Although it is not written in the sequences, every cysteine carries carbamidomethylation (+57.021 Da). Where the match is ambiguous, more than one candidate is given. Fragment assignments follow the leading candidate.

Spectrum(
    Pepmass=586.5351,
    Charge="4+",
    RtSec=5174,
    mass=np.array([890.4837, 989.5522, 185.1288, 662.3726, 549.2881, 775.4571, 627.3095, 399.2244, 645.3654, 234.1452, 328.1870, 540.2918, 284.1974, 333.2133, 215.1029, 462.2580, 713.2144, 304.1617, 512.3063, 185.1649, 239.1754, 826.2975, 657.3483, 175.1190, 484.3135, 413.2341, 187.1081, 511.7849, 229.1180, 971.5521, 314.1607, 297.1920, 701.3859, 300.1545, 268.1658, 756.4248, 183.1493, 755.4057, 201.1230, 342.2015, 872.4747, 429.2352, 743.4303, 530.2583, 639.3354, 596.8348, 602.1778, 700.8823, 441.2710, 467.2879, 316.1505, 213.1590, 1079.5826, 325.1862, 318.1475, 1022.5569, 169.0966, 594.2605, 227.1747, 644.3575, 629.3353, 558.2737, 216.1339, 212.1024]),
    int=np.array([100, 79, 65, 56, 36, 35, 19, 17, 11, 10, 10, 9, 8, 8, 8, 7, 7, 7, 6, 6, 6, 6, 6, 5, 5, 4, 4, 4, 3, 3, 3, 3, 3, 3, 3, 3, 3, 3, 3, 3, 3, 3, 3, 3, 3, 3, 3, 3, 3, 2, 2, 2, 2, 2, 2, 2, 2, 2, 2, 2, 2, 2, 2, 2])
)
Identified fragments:
y1 +R 175.12
y2 +E 304.16
y4 +PE 530.26
y5 +P 627.31
y5++ 314.16
y6 +K 755.41
y9 +PGL 1022.56
y9++ 511.78
y10 +G 1079.58
y10++ 540.29
y11++ +L 596.83
y12++ +P 645.37
b3 +M(+15.99)GL 318.15
b6 +VD(+52.91)Q 713.21
b7 +L 826.30
y13-H2O++ 700.88
y13-H2O++ isotope 701.39
Best match: M(+15.99)GLVDQLVEPLGPGLKPPEER and an iron(III) ion in place of three protons (+52.911 Da), position not fixed by the fragments
How sure: uncertain, 40%

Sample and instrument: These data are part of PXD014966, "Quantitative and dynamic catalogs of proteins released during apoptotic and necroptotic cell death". This sample is of Homo sapiens origin. Conditions of this sample: treatment: vehicle (DMSO); time: 7 h; method: label-free. Protein cleavage by trypsin. The spectra were recorded with HCD fragmentation.